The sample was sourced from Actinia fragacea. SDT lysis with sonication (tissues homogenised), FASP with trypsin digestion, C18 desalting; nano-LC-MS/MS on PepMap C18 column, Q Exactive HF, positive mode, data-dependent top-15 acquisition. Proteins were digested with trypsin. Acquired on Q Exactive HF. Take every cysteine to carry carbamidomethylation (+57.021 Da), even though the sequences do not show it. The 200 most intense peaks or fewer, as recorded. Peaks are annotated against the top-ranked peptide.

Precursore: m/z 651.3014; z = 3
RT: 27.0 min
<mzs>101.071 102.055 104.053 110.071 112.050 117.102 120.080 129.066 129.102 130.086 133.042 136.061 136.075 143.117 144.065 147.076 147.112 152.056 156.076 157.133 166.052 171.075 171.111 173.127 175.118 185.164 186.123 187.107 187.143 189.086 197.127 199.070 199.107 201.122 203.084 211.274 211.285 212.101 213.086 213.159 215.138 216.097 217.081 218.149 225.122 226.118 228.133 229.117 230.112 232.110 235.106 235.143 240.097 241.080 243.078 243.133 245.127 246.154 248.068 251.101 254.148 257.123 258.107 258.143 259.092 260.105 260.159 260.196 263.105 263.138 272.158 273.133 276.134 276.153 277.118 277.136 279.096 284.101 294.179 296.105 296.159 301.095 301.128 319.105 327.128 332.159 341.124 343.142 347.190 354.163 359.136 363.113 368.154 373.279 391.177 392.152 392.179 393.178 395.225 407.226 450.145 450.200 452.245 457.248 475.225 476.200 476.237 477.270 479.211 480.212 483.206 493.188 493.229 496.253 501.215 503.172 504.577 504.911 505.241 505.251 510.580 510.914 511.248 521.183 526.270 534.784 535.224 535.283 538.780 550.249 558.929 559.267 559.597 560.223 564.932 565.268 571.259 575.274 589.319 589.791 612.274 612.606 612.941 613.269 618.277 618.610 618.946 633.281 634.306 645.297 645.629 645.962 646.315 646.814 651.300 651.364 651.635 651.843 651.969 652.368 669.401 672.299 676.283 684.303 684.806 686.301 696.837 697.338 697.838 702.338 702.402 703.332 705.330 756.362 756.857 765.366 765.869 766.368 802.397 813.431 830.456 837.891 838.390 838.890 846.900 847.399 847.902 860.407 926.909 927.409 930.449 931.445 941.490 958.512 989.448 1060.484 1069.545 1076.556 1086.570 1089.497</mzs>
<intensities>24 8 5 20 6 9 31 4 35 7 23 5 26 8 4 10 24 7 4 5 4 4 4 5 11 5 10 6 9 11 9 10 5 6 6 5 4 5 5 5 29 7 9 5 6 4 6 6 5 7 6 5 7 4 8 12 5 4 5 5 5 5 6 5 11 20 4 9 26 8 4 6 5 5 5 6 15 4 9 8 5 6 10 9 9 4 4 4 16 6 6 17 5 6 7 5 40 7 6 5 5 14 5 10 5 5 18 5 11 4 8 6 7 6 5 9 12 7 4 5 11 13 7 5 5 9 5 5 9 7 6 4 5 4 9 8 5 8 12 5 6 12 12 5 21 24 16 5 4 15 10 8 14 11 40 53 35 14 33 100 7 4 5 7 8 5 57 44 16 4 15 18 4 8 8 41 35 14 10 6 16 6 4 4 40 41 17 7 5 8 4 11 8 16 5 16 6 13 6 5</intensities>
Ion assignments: {"175.118": "y1", "457.248": "y5", "496.253": "y9²⁺", "646.315": "y11²⁺", "696.837": "y12²⁺", "765.366": "y13²⁺", "510.580": "y13³⁺", "846.900": "y14²⁺", "564.932": "y14³⁺", "926.909": "y15²⁺", "618.277": "y15³⁺", "260.105": "b2", "560.223": "b4", "756.362": "y13-H2O²⁺", "837.891": "y14-H2O²⁺", "232.110": "a2", "645.297": "parent-H2O³⁺", "651.300": "parent³⁺", "226.118": "internal PGA", "101.071": "immonium Q", "110.071": "immonium H", "133.042": "immonium C(cam)", "136.075": "immonium Y", "510.914": "y13³⁺ iso1", "511.248": "y13³⁺ iso2", "565.268": "y14³⁺ iso1", "618.610": "y15³⁺ iso1", "618.946": "y15³⁺ iso2", "645.629": "parent-H2O³⁺ iso1", "645.962": "parent-H2O³⁺ iso2", "646.814": "y11²⁺ iso1", "651.635": "parent³⁺ iso1", "651.969": "parent³⁺ iso2", "697.338": "y12²⁺ iso1", "697.838": "y12²⁺ iso2", "756.857": "y13-H2O²⁺ iso1", "765.869": "y13²⁺ iso1", "766.368": "y13²⁺ iso2", "838.390": "y14-H2O²⁺ iso1", "838.890": "y14-H2O²⁺ iso2", "847.399": "y14²⁺ iso1", "847.902": "y14²⁺ iso2", "927.409": "y15²⁺ iso1"}
Ranked matches:
  VCYHTNWSQYRPGAGR (prob. 90%)
Mods: only the fixed ones | Calculated mass: 1950.8907 Da | Precursor mass error: -4.3 ppm | Bonds covered: 8 of 15 | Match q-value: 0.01 | From protein: Acidic mammalian chitinase-like (LOC116307680, A0A6P8J1N3) | Location: 22-37 | Neutral mass: 1950.882 Da | Order taken from the database: N6-W7, S8-R11, P12-G15